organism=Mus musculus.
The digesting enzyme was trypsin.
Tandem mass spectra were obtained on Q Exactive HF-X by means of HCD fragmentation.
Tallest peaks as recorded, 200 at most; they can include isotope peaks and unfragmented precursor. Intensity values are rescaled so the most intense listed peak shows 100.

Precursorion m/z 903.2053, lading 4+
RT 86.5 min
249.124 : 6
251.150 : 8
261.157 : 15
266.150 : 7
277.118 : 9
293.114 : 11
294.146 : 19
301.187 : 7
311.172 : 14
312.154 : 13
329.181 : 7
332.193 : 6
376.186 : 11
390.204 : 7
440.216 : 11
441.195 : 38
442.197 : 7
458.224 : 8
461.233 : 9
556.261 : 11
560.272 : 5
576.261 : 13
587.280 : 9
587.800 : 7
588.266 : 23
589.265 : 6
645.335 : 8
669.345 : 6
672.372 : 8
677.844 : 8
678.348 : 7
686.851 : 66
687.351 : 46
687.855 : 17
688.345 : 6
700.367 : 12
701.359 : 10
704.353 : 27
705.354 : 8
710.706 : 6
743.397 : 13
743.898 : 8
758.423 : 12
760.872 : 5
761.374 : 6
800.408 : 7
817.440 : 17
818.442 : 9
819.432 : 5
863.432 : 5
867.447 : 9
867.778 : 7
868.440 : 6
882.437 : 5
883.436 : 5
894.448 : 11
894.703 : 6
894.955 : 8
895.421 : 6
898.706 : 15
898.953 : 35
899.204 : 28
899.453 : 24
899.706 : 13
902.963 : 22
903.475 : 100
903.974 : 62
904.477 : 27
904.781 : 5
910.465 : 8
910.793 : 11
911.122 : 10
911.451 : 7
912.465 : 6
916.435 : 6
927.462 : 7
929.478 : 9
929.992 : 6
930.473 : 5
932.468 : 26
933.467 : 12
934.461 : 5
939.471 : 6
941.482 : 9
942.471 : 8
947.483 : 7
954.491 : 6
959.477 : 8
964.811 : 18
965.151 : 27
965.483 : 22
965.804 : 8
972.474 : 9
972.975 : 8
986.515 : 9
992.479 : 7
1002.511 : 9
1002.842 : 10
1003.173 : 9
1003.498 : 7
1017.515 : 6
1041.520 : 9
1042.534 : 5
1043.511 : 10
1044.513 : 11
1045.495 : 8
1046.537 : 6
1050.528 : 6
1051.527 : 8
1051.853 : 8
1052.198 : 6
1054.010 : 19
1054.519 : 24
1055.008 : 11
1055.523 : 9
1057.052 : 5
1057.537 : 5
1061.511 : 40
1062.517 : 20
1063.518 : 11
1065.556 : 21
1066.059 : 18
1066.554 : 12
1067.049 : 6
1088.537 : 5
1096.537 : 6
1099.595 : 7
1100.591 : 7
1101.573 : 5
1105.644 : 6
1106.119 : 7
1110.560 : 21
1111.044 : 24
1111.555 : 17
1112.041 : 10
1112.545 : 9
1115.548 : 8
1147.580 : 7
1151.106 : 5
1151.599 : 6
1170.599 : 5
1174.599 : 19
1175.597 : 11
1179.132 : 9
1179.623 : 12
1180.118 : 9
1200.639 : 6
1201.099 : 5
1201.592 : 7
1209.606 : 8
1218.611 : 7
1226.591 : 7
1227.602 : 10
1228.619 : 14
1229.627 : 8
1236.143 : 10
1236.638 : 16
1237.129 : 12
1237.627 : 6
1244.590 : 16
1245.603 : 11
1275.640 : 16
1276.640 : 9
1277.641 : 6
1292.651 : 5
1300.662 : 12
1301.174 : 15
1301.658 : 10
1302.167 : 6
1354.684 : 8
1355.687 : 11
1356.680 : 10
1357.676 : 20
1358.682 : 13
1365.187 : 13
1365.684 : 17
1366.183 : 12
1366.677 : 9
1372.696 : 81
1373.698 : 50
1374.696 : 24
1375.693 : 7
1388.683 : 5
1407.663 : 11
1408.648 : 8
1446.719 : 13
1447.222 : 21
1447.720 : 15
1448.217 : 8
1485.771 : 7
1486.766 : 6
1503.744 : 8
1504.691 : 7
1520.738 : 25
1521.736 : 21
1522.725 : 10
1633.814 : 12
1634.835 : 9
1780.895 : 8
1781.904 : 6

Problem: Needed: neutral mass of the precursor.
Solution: The value is 3608.792 Da, the product of (m/z − 1.00728) and 4.

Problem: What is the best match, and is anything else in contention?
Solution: QTVEFLYEENGGIPRDLYLPTIEDIKDEANK
P(correct): 0.99

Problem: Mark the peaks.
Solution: 261.157 = y2; 332.193 = y3; 461.233 = y4; 576.261 = y5; 704.353 = y6; 817.440 = y7; 932.468 = y8; 1061.511 = y9; 1174.599 = y10; 587.800 = y10^2+; 1275.640 = y11; 1372.696 = y12; 686.851 = y12^2+; 1485.771 = y13; 743.397 = y13^2+; 1065.556 = y18^2+; 710.706 = y18^3+; 1179.132 = y21^2+; 1236.143 = y22^2+; 1300.662 = y23^2+; 867.447 = y23^3+; 1365.187 = y24^2+; 910.465 = y24^3+; 1446.719 = y25^2+; 964.811 = y25^3+; 1002.511 = y26^3+; 1051.527 = y27^3+; 329.181 = b3; 458.224 = b4; 1218.611 = b21^2+; 1050.528 = b27^3+; 800.408 = y7-NH3; 1043.511 = y9-H2O; 1354.684 = y12-H2O; 1355.687 = y12-NH3; 677.844 = y12-H2O^2+; 1057.052 = y18-NH3^2+; 1170.599 = y21-NH3^2+; 311.172 = b3-H2O; 312.154 = b3-NH3; 440.216 = b4-H2O; 441.195 = b4-NH3; 587.280 = b5-H2O; 588.266 = b5-NH3; 700.367 = b6-H2O; 701.359 = b6-NH3; 863.432 = b7-H2O; 992.479 = b8-H2O; 916.435 = b16-NH3^2+; 972.474 = b17-H2O^2+; 1054.010 = b18-H2O^2+; 1110.560 = b19-H2O^2+; 1111.044 = b19-NH3^2+; 1209.606 = b21-H2O^2+; 1388.683 = b24-NH3^2+; 301.187 = a3; 898.706 = precursor-H2O^4+; 898.953 = precursor-NH3^4+; 249.124 = internal EF-CO; 277.118 = internal EF; 293.114 = internal YE; 376.186 = internal VEF; 390.204 = internal EFL; 556.261 = internal PTIED; 645.335 = internal PRDLY; 669.345 = internal PTIEDI; 758.423 = internal PRDLYL; 442.197 = b4-NH3 13C; 589.265 = b5-NH3 13C; 678.348 = y12-H2O^2+ 13C; 687.351 = y12^2+ 13C; 687.855 = y12^2+ 13C2; 705.354 = y6 13C; 743.898 = y13^2+ 13C; 818.442 = y7 13C; 867.778 = y23^3+ 13C; 899.204 = precursor-NH3^4+ 13C; 899.453 = precursor-NH3^4+ 13C2; 899.706 = precursor-NH3^4+ 13C3; 910.793 = y24^3+ 13C; 911.122 = y24^3+ 13C2; 911.451 = y24^3+ 13C3; 933.467 = y8 13C; 965.151 = y25^3+ 13C; 965.483 = y25^3+ 13C2; 972.975 = b17-H2O^2+ 13C; 1002.842 = y26^3+ 13C; 1003.173 = y26^3+ 13C2; 1003.498 = y26^3+ 13C3; 1044.513 = y9-H2O 13C; 1051.853 = y27^3+ 13C; 1054.519 = b18-H2O^2+ 13C; 1062.517 = y9 13C; 1063.518 = y9 13C2; 1066.059 = y18^2+ 13C; 1066.554 = y18^2+ 13C2; 1067.049 = y18^2+ 13C3; 1111.555 = b19-NH3^2+ 13C; 1175.597 = y10 13C; 1179.623 = y21^2+ 13C; 1180.118 = y21^2+ 13C2; 1236.638 = y22^2+ 13C; 1237.129 = y22^2+ 13C2; 1237.627 = y22^2+ 13C3; 1276.640 = y11 13C; 1277.641 = y11 13C2; 1301.174 = y23^2+ 13C; 1356.680 = y12-NH3 13C; 1365.684 = y24^2+ 13C; 1366.183 = y24^2+ 13C2; 1366.677 = y24^2+ 13C3; 1373.698 = y12 13C; 1374.696 = y12 13C2; 1375.693 = y12 13C3; 1447.222 = y25^2+ 13C; 1447.720 = y25^2+ 13C2; 1448.217 = y25^2+ 13C3; 1486.766 = y13 13C

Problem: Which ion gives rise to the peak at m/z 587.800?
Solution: The ion y10^2+ accounts for m/z 587.800: the last 10 residues (IEDIKDEANK), charge 2+.

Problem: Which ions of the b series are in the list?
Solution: b3, b4, b21 and b27.